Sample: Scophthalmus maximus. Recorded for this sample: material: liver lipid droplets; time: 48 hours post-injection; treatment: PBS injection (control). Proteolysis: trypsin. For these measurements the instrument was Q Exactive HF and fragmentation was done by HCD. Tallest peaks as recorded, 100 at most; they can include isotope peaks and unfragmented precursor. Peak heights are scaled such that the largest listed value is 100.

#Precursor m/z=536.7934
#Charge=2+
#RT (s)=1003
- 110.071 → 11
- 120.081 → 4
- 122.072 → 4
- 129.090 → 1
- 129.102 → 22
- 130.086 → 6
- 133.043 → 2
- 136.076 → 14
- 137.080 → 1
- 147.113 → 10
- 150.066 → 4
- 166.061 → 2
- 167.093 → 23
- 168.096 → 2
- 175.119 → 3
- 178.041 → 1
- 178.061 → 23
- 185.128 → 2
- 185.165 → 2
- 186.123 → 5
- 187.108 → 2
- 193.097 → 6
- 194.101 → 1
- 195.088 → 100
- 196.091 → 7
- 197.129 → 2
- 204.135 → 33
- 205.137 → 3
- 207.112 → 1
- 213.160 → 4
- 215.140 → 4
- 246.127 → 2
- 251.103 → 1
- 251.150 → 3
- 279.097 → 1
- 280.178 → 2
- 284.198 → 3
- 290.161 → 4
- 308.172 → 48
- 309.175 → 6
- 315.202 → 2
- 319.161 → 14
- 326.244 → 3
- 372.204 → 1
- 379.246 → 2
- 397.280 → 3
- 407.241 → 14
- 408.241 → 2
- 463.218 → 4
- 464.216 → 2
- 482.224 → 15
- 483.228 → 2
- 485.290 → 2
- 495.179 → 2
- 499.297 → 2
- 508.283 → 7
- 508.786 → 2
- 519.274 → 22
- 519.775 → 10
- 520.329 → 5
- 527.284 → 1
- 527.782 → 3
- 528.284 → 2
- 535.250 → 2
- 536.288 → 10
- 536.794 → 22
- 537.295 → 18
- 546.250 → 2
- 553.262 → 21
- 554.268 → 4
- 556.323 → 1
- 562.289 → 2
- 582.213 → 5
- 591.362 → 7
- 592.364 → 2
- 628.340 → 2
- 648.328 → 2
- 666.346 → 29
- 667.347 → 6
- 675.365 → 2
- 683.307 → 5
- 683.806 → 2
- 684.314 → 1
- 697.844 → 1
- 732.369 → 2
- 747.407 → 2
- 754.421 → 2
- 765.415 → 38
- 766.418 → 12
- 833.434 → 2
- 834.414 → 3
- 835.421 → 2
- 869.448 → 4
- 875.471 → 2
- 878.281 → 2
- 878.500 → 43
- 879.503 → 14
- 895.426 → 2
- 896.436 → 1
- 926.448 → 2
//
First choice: GHLVLAYDGK
Match confidence: 99%
Modifications: none | Calculated mass: 1071.5713 Da | Cleavages seen: 9 of 9 | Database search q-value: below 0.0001
Explained peaks:
147.113 → y1
204.135 → y2
319.161 → y3
482.224 → y4
553.262 → y5
666.346 → y6
765.415 → y7
878.500 → y8
508.283 → y9^2+
195.088 → b2
308.172 → b3
407.241 → b4
520.329 → b5
591.362 → b6
754.421 → b7
869.448 → b8
129.102 → y1-H2O
130.086 → y1-NH3
186.123 → y2-H2O
187.108 → y2-NH3
464.216 → y4-H2O
747.407 → y7-H2O
290.161 → b3-H2O
167.093 → a2
280.178 → a3
379.246 → a4
527.782 → parent-H2O^2+
536.794 → parent^2+
185.128 → internal LA
185.165 → internal LV-CO
213.160 → internal LV
251.103 → internal YD-CO
251.150 → internal HL
279.097 → internal YD
284.198 → internal VLA
326.244 → internal LVL
397.280 → internal LVLA
463.218 → internal LAYD
110.071 → Imm-H
136.076 → Imm-Y
137.080 → Imm-Y iso1
168.096 → a2 iso1
196.091 → b2 iso1
205.137 → y2 iso1
309.175 → b3 iso1
408.241 → b4 iso1
483.228 → y4 iso1
508.786 → y9^2+ iso1
528.284 → parent-H2O^2+ iso1
537.295 → parent^2+ iso1
554.268 → y5 iso1
592.364 → b6 iso1
667.347 → y6 iso1
766.418 → y7 iso1
879.503 → y8 iso1